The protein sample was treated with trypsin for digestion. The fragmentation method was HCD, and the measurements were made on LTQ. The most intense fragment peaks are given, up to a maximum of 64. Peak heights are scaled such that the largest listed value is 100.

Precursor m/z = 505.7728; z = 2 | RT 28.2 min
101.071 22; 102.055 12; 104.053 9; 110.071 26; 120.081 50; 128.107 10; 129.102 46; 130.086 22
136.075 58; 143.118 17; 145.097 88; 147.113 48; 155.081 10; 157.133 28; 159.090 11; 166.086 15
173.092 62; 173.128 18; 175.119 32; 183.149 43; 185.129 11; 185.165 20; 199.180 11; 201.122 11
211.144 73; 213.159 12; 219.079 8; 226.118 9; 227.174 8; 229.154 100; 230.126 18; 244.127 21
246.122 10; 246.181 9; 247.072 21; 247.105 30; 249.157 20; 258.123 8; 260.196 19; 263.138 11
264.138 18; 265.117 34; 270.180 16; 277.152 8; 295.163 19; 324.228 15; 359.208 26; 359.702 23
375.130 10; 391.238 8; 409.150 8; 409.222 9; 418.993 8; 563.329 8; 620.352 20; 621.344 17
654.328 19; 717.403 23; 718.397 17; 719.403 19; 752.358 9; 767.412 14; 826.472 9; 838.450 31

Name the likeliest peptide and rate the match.
TAALMNYVK - very strong, 99%

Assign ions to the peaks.
104.053	imm(M)
129.102	y1-H2O
130.086	y1-NH3
136.075	imm(Y)
145.097	a2
147.113	y1
155.081	b2-H2O
173.092	b2
226.118	b3-H2O
229.154	y2-NH3
244.127	b3
246.181	y2
654.328	y5
767.412	y6
838.450	y7

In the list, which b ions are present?
b2 and b3.

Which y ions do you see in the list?
y1, y2, y5, y6 and y7.